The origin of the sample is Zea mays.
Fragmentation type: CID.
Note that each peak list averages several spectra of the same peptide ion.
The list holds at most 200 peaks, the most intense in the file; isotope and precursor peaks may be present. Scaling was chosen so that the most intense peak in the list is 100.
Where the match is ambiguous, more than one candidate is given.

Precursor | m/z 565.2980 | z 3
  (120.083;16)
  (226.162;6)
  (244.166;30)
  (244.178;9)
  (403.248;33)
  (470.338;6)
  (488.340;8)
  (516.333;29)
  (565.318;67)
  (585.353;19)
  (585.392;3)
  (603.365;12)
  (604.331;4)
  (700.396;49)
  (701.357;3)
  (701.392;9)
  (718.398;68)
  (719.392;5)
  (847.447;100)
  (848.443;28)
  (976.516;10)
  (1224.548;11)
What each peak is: [(244.166, "y2 +PK"), (470.338, "y4 +LL"), (585.353, "y5 +D"), (700.396, "y6 +D"), (976.516, "y8 +EF"), (403.248, "b3 +RVF"), (516.333, "b4 +I"), (603.365, "b5 +S"), (718.398, "b6 +D"), (847.447, "b7 +E"), (1224.548, "b10 +FDD"), (120.083, "b2-NH3^2+"), (701.357, "b6-NH3"), (488.340, "a4"), (701.392, "y6 13C"), (719.392, "b6 13C"), (848.443, "b7 13C")]
Assignment: RVFISDEFDDLLPK
Assignment confidence: 99%
Mods: none; Chemical formula: C78H120N18O24; Matched intensity: 83%; Bond coverage: 9 of 13